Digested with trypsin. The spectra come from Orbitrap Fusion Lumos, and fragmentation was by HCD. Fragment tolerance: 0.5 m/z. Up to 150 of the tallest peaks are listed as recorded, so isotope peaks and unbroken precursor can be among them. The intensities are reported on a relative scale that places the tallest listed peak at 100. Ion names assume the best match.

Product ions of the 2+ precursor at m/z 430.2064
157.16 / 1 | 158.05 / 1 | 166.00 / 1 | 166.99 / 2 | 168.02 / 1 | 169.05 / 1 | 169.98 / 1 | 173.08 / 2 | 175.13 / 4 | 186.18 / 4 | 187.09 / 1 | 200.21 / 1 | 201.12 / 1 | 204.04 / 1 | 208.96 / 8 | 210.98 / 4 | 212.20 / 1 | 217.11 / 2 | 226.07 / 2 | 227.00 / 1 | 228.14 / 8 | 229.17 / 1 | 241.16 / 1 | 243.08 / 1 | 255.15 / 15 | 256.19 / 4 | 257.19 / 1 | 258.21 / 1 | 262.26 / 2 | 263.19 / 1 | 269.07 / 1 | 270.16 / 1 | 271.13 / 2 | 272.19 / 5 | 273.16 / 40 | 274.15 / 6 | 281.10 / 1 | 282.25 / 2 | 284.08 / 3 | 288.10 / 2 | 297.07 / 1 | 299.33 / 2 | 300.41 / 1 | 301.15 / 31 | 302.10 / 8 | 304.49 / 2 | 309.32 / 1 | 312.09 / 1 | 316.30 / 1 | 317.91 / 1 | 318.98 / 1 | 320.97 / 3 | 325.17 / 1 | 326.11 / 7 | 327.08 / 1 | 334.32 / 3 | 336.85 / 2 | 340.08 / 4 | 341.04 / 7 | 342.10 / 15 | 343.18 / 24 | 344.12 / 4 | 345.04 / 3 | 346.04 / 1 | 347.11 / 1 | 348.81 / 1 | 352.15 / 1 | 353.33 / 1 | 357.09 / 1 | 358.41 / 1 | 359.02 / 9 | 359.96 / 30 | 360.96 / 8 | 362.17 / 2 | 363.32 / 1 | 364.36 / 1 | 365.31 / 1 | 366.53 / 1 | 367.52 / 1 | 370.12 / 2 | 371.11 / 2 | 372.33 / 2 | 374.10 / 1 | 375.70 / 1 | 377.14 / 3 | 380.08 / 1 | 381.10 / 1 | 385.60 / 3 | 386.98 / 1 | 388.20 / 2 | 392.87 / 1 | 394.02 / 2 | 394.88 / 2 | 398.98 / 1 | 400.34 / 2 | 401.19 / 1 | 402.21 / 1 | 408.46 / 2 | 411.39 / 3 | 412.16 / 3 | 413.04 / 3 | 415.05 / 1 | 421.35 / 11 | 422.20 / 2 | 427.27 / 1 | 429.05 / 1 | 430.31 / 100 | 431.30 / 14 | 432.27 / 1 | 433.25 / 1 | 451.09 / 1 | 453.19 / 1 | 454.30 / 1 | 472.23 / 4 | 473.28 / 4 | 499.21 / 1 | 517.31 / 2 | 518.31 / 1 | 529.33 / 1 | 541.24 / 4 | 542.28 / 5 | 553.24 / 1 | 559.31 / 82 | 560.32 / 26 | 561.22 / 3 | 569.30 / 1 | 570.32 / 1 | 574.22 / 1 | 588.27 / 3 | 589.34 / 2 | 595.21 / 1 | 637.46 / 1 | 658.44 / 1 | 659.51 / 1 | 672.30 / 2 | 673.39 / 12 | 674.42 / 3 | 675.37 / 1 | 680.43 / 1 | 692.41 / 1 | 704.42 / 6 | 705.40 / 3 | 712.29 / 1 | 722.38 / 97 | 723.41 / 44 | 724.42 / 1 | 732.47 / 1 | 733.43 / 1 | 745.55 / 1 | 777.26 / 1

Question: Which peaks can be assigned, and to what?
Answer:
175.13  y1
272.19  y2
343.18  y3
472.23  y4
559.31  y5
722.38  y6
301.15  b2
388.20  b3
517.31  b4
588.27  b5
255.15  y2-NH3
541.24  y5-H2O
542.28  y5-NH3
704.42  y6-H2O
273.16  a2
421.35  prec-H2O++
560.32  y5 isotope
723.41  y6 isotope

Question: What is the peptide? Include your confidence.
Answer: HYSEAPR 99%